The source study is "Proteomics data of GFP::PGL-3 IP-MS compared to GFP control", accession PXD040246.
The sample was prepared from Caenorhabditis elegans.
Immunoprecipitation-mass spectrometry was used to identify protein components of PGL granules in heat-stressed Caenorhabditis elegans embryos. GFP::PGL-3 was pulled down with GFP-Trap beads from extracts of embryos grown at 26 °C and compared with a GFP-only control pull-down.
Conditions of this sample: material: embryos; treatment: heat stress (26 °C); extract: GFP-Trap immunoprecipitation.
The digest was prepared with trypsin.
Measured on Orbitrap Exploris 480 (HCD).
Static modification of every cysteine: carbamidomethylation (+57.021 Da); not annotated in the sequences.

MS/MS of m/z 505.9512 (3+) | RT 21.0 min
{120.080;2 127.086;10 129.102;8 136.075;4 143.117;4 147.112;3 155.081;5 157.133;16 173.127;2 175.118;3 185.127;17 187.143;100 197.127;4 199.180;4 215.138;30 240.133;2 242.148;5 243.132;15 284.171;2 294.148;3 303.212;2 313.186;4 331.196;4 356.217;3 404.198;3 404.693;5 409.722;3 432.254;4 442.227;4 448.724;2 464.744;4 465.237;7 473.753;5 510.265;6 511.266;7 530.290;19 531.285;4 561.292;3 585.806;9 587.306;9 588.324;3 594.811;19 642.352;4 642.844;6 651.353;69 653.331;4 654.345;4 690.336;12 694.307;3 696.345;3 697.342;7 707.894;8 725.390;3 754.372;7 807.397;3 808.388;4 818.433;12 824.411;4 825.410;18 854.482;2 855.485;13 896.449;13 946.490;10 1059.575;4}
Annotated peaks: 147.112 -> y1 +K | 303.212 -> y2 +R | 432.254 -> y3 +E | 561.292 -> y4 +E | 690.336 -> y5 +E | 818.433 -> y6 +K | 409.722 -> y6++ | 946.490 -> y7 +Q | 473.753 -> y7++ | 1059.575 -> y8 +I | 530.290 -> y8++ | 594.811 -> y9++ +E | 651.353 -> y10++ +L | 707.894 -> y11++ +L | 215.138 -> b2 +TL | 129.102 -> y1-H2O | 464.744 -> y7-H2O++ | 465.237 -> y7-NH3++ | 585.806 -> y9-H2O++ | 642.352 -> y10-H2O++ | 642.844 -> y10-NH3++ | 197.127 -> b2-H2O | 187.143 -> a2 | 242.148 -> internal IQ | 243.132 -> internal LE | 356.217 -> internal LLE
Proposed sequence: TLLEIQKEEERK
How sure: 0.99
Modifications: none; Molecular formula: C65H114N18O23; Mass error: +0.9 ppm; Share of listed intensity explained: 63%; Neutral mass: 1514.832 Da